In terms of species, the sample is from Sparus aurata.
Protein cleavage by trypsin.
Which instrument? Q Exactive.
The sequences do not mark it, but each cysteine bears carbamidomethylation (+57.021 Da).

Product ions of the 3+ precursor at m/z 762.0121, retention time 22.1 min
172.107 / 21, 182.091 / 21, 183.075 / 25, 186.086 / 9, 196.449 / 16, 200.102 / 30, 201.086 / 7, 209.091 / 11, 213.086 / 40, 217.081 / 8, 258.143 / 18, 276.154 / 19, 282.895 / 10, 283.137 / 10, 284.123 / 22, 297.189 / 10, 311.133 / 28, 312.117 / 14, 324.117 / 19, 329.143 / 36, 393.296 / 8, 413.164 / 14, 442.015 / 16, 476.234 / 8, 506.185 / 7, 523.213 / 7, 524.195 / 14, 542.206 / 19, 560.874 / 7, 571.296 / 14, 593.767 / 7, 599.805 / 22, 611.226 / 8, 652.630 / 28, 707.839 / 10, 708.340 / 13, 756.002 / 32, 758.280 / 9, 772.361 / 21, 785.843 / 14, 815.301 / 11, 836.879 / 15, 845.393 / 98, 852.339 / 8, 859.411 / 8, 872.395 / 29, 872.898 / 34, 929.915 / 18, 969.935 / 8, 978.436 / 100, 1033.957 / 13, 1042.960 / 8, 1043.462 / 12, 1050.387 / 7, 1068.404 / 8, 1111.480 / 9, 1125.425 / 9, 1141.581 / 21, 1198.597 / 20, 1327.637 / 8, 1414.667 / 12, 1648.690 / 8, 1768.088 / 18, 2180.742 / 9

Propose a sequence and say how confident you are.
QAEPDAEESEGPAKPSANAEEK (confidence 99%)

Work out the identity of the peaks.
- 276.154: y2
- 476.234: y4
- 845.393: y8
- 1141.581: y11
- 571.296: y11++
- 1198.597: y12
- 599.805: y12++
- 1327.637: y13
- 1414.667: y14
- 707.839: y14++
- 772.361: y15++
- 836.879: y16++
- 872.395: y17++
- 929.915: y18++
- 978.436: y19++
- 652.630: y19+++
- 1042.960: y20++
- 200.102: b2
- 329.143: b3
- 258.143: y2-H2O
- 969.935: y19-NH3++
- 1033.957: y20-H2O++
- 182.091: b2-H2O
- 183.075: b2-NH3
- 311.133: b3-H2O
- 312.117: b3-NH3
- 523.213: b5-H2O
- 524.195: b5-NH3
- 852.339: b8-H2O
- 1068.404: b10-H2O
- 1125.425: b11-H2O
- 172.107: a2
- 756.002: precursor-H2O+++
- 186.086: int(AN)
- 201.086: int(AE)
- 213.086: int(PD)
- 217.081: int(ES)
- 284.123: int(PDA)
- 297.189: int(PAK)
- 413.164: int(AEPD)
- 542.206: int(PDAEE)
- 708.340: y14++ M+1
- 872.898: y17++ M+1
- 1043.462: y20++ M+1